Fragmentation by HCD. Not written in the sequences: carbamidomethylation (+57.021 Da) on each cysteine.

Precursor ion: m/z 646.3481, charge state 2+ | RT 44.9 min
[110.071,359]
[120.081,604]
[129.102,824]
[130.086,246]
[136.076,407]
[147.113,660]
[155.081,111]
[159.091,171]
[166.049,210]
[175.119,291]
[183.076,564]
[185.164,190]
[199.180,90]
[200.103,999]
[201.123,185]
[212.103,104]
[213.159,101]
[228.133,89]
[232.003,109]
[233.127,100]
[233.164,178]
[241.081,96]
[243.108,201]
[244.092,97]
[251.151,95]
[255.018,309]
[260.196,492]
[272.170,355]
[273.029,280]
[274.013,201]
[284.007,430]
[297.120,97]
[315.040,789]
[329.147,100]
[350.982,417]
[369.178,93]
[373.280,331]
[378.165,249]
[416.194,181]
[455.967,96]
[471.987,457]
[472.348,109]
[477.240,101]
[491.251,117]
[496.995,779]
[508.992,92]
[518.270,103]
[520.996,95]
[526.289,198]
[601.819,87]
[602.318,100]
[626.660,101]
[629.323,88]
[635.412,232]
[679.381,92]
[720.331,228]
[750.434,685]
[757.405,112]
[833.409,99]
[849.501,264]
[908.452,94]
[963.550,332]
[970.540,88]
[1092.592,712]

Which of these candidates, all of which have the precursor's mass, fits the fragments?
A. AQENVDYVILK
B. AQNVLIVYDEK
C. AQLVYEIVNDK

Option: A; peptide: AQENVDYVILK. Number of matched b and y ions: 11 for A, 4 for B and 3 for C.

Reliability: 0.99
Fragment matches:
129.102 → y1-H2O
130.086 → y1-NH3
136.076 → immonium Y
147.113 → y1
183.076 → b2-NH3
200.103 → b2
260.196 → y2
329.147 → b3
373.280 → y3
378.165 → int. VDY
472.348 → y4
491.251 → int. DYVI
601.819 → y10-H2O(2+)
602.318 → y10-NH3(2+)
635.412 → y5
750.434 → y6
849.501 → y7
963.550 → y8
1092.592 → y9